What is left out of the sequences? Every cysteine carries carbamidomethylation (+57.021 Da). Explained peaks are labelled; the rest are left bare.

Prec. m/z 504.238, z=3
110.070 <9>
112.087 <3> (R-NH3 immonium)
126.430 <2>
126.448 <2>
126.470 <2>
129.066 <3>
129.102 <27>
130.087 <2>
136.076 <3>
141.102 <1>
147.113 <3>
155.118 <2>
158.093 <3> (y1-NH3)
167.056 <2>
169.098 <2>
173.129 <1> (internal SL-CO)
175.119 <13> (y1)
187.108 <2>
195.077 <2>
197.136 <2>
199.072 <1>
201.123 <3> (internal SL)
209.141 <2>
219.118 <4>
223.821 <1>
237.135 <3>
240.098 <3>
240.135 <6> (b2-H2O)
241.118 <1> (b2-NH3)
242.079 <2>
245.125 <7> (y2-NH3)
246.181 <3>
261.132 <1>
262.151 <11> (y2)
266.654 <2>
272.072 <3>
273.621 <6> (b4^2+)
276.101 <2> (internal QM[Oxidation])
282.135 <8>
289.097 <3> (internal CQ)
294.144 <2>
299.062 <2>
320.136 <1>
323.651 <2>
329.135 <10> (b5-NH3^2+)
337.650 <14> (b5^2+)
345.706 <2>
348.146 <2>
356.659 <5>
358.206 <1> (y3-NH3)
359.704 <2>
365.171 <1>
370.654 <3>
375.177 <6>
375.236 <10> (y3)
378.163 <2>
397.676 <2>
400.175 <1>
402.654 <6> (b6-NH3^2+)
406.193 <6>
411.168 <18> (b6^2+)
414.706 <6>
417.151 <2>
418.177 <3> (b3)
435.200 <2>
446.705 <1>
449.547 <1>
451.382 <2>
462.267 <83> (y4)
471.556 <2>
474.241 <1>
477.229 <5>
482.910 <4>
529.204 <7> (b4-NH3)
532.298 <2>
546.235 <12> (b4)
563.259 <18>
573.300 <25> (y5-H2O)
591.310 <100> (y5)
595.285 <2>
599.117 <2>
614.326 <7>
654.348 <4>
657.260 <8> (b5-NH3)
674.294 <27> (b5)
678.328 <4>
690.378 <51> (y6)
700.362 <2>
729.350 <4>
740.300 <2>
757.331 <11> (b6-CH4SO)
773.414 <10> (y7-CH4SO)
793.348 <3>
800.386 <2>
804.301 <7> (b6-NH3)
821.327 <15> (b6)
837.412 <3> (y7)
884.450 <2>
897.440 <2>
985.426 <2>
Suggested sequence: KECQQM[Oxidation]VESLSR [99%]
Modifications: oxidation on M6; Calculated monoisotopic mass: 1509.6916 Da; Intensity explained: 69%; Source protein: Vacuolar protein sorting-associated protein 1 (SMACR_04485, A0A8S8ZX08); Protein positions: 686-697; Neutral mass: 1509.692 Da; Order not shown by the fragments: K1-C3

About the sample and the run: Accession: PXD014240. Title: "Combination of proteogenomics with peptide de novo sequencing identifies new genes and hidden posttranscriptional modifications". The sample under study is from Sordaria macrospora. Experimental condition: strain: R19027 (wild type); genotype: wild type; genome: PRJNA391581; material: mycelium; time: 7 days; medium: BMM liquid medium; method: trypsin digestion, pH 8. enzyme=trypsin.